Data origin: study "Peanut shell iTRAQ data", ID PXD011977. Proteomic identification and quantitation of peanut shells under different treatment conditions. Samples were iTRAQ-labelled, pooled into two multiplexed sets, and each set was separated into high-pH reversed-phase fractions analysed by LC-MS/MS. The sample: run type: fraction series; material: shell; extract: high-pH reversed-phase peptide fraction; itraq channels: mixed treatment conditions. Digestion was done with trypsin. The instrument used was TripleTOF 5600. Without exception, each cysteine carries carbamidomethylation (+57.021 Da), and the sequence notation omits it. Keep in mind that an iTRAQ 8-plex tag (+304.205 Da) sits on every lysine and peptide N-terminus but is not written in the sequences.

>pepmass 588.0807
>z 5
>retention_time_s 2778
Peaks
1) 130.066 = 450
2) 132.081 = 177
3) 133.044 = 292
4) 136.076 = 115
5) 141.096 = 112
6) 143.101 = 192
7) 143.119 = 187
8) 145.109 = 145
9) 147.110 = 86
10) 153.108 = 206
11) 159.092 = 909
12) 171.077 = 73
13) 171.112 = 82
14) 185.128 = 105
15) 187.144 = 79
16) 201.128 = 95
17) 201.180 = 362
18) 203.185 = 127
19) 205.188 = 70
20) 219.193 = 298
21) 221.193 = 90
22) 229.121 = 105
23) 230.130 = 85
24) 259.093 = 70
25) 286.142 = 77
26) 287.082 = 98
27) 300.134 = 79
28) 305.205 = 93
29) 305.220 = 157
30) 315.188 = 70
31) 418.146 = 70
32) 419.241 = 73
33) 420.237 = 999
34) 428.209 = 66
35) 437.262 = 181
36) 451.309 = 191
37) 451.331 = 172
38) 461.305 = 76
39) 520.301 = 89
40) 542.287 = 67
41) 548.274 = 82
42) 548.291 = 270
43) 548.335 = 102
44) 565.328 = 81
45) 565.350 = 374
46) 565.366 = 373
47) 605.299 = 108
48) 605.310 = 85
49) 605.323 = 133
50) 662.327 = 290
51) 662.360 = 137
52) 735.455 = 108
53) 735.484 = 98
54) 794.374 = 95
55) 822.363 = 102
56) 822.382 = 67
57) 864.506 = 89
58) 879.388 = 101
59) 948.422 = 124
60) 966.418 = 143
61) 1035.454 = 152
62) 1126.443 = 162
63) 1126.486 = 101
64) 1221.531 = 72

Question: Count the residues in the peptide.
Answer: The peptide has 22 residues.

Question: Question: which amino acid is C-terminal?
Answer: It is lysine (K).

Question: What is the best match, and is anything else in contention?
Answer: DQGGCGSCWAFSTIAAVEGINK
Confidence in the match: 99%

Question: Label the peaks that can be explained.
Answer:
| m/z | ion |
|---|---|
| 159.092 | Imm-W |
| 420.237 | b1 |
| 451.309 | y1 |
| 520.301 | a2 |
| 548.291 | b2 |
| 548.335 | y2-NH3 |
| 565.366 | y2 |
| 605.323 | b3 |
| 662.327 | b4 |
| 735.455 | y4 |
| 794.374 | a5 |
| 822.363 | b5 |
| 864.506 | y5 |
| 879.388 | b6 |
| 948.422 | b7-H2O |
| 966.418 | b7 |
| 1126.443 | b8 |

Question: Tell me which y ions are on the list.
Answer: y1, y2, y4 and y5.

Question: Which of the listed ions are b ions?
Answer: b1, b2, b3, b4, b5, b6, b7 and b8.

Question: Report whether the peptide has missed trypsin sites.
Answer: Missed cleavages: none.